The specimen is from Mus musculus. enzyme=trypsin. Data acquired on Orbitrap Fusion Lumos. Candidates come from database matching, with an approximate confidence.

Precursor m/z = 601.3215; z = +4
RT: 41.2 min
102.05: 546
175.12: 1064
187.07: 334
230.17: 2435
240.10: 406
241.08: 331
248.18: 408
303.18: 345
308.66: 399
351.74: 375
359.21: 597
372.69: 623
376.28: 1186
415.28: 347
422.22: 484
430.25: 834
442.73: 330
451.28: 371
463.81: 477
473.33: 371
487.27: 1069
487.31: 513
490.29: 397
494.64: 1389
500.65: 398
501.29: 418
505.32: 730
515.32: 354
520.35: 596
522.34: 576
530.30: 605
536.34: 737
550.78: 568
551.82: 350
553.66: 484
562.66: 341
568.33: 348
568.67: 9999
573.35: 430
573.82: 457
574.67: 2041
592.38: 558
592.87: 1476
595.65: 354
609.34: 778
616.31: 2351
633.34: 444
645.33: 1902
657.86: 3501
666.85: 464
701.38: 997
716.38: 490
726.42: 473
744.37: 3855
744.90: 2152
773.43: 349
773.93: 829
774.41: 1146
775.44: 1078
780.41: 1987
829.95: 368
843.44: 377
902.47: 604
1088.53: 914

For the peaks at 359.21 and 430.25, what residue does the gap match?
Taking the difference yields 71.04, in agreement with alanine (A), residue mass 71.04.

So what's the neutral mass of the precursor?
Multiplying (m/z − 1.00728) by 4 gives a neutral mass of 2401.257 Da.

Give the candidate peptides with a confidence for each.
(tmt)-EAGEQVASSPAEVAEK(tmt)ADR - 99%

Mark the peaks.
m/z 102.05: immonium E
m/z 175.12: y1
m/z 230.17: cleaved tag
m/z 359.21: b1
m/z 430.25: b2
m/z 487.27: b3
m/z 573.82: y8²⁺
m/z 609.34: y9²⁺
m/z 616.31: b4
m/z 657.86: y10²⁺
m/z 701.38: y11²⁺
m/z 716.38: a5
m/z 744.37: b5
m/z 744.90: y12²⁺
m/z 780.41: y13²⁺
m/z 829.95: y14²⁺
m/z 843.44: b6
m/z 1088.53: b9

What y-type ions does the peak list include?
y1, y8, y9, y10, y11, y12, y13 and y14.

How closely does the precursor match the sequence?
Error +3.3 ppm vs. calculated m/z 601.3195.